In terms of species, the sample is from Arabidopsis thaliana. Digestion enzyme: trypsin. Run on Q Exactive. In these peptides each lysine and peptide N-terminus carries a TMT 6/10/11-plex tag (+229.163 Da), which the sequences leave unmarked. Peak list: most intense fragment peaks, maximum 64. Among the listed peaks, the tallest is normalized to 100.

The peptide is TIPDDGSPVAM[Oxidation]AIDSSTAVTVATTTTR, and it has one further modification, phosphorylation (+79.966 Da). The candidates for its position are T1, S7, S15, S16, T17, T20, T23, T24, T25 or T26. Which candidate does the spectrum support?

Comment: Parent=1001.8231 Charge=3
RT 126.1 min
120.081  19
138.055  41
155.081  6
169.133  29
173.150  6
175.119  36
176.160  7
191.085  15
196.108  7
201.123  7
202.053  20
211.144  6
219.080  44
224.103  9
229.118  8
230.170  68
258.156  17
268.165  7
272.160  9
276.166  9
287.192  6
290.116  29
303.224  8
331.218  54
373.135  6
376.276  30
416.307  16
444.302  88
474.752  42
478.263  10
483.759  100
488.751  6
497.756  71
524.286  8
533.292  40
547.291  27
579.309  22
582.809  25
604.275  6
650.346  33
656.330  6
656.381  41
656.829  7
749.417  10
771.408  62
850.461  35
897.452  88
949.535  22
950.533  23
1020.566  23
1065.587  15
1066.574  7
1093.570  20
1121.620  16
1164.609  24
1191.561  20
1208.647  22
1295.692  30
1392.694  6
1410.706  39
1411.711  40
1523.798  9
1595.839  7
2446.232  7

Modification at S7 explains b1 at 331.218, b2 at 444.302 and b5 at 771.408; modification at T1 does not. A fit to b9 at 1191.561, y13 at 1295.692 and y14 at 1410.706 is obtained with S7 and not with S15. Placement on S7 fits y12 at 1208.647, y13 at 1295.692 and y14 at 1410.706; placement on S16 does not. Assigned site S7: TIPDDGS[Phospho]PVAM[Oxidation]AIDSSTAVTVATTTTR.

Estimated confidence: near certain
Peak assignments:
175.119: y1 +R
276.166: y2 +T
478.263: y4 +TT
579.309: y5 +T
650.346: y6 +A
749.417: y7 +V
850.461: y8 +T
949.535: y9 +V
1020.566: y10 +A
1121.620: y11 +T
1208.647: y12 +S
1295.692: y13 +S
1410.706: y14 +D
1523.798: y15 +I
331.218: b1 +T
444.302: b2 +I
656.381: b4 +PD
771.408: b5 +D
1191.561: b9
258.156: y2-H2O
1392.694: y14-H2O
897.452: b7-H3PO4
1093.570: b9-H3PO4
1164.609: b10-H3PO4
303.224: a1
416.307: a2
191.085: AM[Oxidation]-CO internal
201.123: VT internal
211.144: IP internal
219.080: AM[Oxidation] internal
229.118: ID internal
268.165: PVA internal
272.160: TAV internal
290.116: AM[Oxidation]A internal
230.170: whole tag
950.533: y9 M+1
1411.711: y14 M+1